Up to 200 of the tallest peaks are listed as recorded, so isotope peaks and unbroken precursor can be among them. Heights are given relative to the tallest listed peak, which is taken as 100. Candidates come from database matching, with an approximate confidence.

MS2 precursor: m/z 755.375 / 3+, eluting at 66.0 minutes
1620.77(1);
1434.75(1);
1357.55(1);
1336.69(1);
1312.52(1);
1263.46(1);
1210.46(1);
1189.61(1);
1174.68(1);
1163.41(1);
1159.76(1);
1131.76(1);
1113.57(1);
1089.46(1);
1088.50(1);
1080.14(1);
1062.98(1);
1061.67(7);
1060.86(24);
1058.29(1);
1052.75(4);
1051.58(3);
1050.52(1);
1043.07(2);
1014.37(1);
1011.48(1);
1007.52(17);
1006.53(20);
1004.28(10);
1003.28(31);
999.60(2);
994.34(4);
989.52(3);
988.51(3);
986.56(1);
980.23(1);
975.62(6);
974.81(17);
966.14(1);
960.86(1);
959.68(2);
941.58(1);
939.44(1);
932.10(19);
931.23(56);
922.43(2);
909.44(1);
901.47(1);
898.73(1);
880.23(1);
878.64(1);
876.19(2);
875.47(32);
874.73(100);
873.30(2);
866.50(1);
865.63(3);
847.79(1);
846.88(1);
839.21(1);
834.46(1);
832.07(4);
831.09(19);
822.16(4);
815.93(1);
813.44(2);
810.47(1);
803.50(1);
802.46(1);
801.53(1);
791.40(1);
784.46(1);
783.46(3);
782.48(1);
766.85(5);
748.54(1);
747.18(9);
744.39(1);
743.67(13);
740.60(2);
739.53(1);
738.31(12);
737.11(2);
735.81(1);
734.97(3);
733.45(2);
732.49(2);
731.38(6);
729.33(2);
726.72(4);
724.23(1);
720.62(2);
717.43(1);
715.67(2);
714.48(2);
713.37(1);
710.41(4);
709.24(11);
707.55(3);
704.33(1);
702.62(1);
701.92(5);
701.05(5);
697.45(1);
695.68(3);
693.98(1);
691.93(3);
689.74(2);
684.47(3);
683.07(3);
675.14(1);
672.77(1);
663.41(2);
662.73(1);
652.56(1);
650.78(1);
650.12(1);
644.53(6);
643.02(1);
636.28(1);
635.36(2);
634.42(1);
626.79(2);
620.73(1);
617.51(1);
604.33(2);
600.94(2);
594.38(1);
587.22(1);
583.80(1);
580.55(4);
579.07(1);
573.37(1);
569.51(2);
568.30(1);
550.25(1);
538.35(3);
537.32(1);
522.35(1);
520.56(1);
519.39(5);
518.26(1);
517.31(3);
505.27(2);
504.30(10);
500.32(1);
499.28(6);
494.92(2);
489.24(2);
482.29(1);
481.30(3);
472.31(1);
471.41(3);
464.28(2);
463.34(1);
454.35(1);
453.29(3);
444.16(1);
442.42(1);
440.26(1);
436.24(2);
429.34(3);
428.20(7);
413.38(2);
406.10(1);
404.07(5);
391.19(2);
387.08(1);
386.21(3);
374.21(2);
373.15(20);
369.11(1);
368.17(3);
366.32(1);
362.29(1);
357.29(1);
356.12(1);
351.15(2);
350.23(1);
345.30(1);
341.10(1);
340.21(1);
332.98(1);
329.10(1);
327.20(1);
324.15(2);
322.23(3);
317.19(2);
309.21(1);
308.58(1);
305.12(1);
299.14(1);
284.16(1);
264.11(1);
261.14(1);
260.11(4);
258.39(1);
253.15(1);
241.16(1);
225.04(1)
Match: SGDGSIAEM[Oxidation]LQSLEVPDKPFK
Probability: 99%
Modified residues: oxidation on M9 | Molecular formula: C98H158N24O35S | From protein: Uncharacterized protein (Tb07.28B13.550, Q57WG6) | Residues: 373-393 | Order not shown by the fragments: S1-G2, A7-M9, L10-Q11, S12-L13, E14-V15, P16-D17, K18-K21
Fragment matches:
874.73 → y15++
931.23 → y16++
1003.28 → y18++
1060.86 → y19++
373.15 → y3-H2O
974.81 → y17++
709.24 → b14-H2O++ or b14-NH3++
731.38 → y6
499.28 → b6-H2O
701.05 → y12++
519.39 → y4
404.07 → b5
260.11 → b3
580.55 → y10++
386.21 → b5-H2O
517.31 → b6
732.49 → y6 isotope
959.68 → y8
317.19 → b4
500.32 → b6-H2O isotope
520.56 → y4 isotope
387.08 → b5-H2O isotope
518.26 → b6 isotope
960.86 → y8 isotope

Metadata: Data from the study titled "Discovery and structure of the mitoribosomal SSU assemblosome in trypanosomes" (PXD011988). The sample is from Trypanosoma brucei brucei TREU927. The sample: strain: TREU927; material: affinity-purified mitoribosomal small subunit assembly intermediate. Enzymatic digestion was performed using trypsin. The mass spectrometer used for acquisition was LTQ Orbitrap Elite. Fragment m/z values are accurate only to about 0.5.